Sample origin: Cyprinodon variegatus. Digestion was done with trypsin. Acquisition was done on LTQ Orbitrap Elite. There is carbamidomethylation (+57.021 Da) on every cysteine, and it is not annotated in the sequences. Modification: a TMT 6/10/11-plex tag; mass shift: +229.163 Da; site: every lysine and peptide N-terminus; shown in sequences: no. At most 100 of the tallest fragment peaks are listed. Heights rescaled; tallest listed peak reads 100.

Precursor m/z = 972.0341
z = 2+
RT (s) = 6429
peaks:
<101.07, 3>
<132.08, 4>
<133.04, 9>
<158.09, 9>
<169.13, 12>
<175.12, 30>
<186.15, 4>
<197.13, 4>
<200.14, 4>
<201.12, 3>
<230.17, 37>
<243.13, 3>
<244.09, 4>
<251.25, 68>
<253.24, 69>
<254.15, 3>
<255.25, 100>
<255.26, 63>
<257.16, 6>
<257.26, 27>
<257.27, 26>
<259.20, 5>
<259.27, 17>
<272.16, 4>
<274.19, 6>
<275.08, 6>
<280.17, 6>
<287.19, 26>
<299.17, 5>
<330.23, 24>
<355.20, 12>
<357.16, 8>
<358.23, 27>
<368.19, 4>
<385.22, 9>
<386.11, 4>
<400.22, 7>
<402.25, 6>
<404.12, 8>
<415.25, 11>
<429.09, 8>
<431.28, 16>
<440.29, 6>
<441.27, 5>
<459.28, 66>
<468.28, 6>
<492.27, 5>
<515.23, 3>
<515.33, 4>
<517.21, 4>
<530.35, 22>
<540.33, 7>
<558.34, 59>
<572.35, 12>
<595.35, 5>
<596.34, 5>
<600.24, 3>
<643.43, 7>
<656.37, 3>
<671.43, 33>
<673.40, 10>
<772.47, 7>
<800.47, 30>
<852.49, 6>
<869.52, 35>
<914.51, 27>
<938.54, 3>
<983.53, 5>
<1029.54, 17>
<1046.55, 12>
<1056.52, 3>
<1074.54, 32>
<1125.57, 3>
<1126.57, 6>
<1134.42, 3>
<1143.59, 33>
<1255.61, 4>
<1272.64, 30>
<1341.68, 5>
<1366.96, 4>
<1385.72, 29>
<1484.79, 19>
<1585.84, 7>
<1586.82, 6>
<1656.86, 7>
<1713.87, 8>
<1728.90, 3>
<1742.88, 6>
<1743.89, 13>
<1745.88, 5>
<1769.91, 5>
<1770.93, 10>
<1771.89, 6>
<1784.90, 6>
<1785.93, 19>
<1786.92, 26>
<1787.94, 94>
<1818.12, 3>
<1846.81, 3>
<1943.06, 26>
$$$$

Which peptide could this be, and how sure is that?
GATVIENCPVTGIQVR (99%)

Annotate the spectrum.
b3 459.28 | b4 558.34 | cleaved tag 230.17 | y8 869.52 | b5 671.43 | y10 1143.59 | b8 1074.54 | b6 800.47 | y11 1272.64 | y1 175.12 | y12 1385.72 | b2 358.23 | b7 914.51 | prec 1943.06 | b1 287.19 | a2 330.23 | a4 530.35 | y13 1484.79 | y9 1029.54 | a3 431.28 | int. PV-28 169.13 | y5 572.35 | int. PVTG 355.20 | a8 1046.55 | y6 673.40 | y1-17 158.09 | y3-17 385.22 | Imm-C(cam) 133.04 | int. CPV 357.16 | int. ENC 404.12 | int. TGIQ 400.22 | a5 643.43 | b4-18 540.33 | y14 1585.84 | y7 772.47 | y10-17 1126.57 | int. PVTGI 468.28 | y2-17 257.16 | int. NC 275.08 | y8-17 852.49 | y3 402.25 | y2 274.19 | b3-18 441.27 | a1 259.20 | int. GIQ 299.17 | int. PVTGIQ 596.34 | int. ENC-18 386.11 | y11-17 1255.61 | y4 515.33 | int. ATV 272.16 | int. EN 244.09 | int. PV 197.13 | int. IENC 517.21 | int. IE 243.13 | int. ATV-18 254.15 | y6-17 656.37 | Imm-Q 101.07 | int. TV 201.12

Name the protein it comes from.
Sarcosine dehydrogenase, mitochondrial (A0A3Q2E2A2), residues 225 to 240 (not unique: other genes encoding it, 1).

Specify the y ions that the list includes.
y1, y2, y3, y4, y5, y6, y7, y8, y9, y10, y11, y12, y13 and y14.